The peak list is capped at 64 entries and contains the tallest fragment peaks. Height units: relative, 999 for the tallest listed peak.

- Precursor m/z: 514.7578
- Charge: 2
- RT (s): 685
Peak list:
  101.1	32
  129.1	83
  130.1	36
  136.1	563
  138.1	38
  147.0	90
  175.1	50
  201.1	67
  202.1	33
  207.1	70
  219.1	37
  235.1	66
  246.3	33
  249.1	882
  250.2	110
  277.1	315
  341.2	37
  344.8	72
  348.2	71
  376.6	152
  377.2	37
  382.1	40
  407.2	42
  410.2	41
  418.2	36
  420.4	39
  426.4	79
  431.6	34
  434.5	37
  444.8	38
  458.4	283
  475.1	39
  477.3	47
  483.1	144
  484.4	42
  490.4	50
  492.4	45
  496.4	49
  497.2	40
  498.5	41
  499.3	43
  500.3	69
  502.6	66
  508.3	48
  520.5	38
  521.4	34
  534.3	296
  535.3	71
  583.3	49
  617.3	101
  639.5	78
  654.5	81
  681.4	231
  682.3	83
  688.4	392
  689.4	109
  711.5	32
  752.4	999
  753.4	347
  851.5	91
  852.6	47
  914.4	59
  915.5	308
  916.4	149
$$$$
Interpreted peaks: 147.0 (y1), 246.3 (y2), 420.4 (y4), 534.3 (y6), 681.4 (y7), 341.2 (y7^2), 752.4 (y8), 376.6 (y8^2), 915.5 (y9), 458.4 (y9^2), 277.1 (b2), 348.2 (b3), 129.1 (y1-H2O), 249.1 (a2), 136.1 (imm. Y), 535.3 (y6 iso1), 682.3 (y7 iso1), 753.4 (y8 iso1), 916.4 (y9 iso1)
Peptide call: IYAM(ox)GGSSVK (confidence 99%)
Formula: C44H73N11O15S; Calculated monoisotopic mass: 1027.5008 Da; Explained intensity: 64%; Source protein: Kelch repeat protein (Ccel_0108, B8I4E2); Residues whose order the peaks leave open: none

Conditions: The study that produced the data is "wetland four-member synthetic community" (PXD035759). Conditions of this sample: organism: Ruminiclostridium cellulolyticum + Desulfovibrio vulgaris + Methanospirillum hungatei + Methanosaeta concilii; strain: H10 + Hildenborough + JF-1 + GP6; material: cells (quad-culture cell pellet); medium: modified VM medium with 10 g/L cellulose. The digestion used trypsin. MS/MS on LTQ Orbitrap Elite, fragmentation by HCD. MS2 resolution: low (0.5 m/z tolerance).